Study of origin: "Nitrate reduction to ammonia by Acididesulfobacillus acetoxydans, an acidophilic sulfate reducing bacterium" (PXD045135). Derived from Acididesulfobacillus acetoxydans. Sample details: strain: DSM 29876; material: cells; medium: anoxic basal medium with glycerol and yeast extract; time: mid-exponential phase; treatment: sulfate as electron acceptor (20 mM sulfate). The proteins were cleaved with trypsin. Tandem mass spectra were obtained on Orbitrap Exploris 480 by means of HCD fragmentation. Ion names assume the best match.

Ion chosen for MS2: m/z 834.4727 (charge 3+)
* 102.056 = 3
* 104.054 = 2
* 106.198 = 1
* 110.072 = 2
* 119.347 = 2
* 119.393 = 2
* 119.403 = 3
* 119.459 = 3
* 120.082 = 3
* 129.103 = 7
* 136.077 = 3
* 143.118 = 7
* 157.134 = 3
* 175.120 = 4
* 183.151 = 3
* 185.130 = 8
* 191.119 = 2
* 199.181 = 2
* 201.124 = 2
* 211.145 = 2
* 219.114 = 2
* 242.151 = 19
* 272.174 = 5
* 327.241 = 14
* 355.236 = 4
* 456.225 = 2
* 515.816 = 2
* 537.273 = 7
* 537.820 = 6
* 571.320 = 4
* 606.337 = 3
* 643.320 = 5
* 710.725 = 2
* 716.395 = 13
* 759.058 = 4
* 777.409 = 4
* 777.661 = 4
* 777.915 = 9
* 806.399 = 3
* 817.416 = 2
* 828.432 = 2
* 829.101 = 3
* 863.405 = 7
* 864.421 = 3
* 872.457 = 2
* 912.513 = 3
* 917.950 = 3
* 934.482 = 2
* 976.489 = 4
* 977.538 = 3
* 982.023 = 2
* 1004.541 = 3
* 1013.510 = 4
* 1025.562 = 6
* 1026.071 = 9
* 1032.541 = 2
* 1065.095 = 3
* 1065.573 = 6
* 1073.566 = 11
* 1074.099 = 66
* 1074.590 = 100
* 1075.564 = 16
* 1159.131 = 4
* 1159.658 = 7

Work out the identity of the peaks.
y1 175.12, y5 643.32, y7 863.41, y8 976.49, y9(2+) 537.27, y14(2+) 777.92, y16(2+) 912.51, y18(2+) 1025.56, y19(2+) 1074.10, y21(2+) 1159.13, b2 185.13, b3 242.15, b4 355.24, y19-NH3(2+) 1065.57, a2 157.13, a4 327.24, immonium E 102.06, immonium Y 136.08, y18(2+)+i 1026.07

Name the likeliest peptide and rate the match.
ALGIPPEIRVPALTPLGYPNQER (confidence 99%)

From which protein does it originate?
Nitroreductase family (DEACI_2086, A0A8S0W828), residues 134 to 156.

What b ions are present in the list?
b2, b3 and b4.

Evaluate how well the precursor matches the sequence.
We calculate m/z 834.4673, so the error is +6.4 ppm.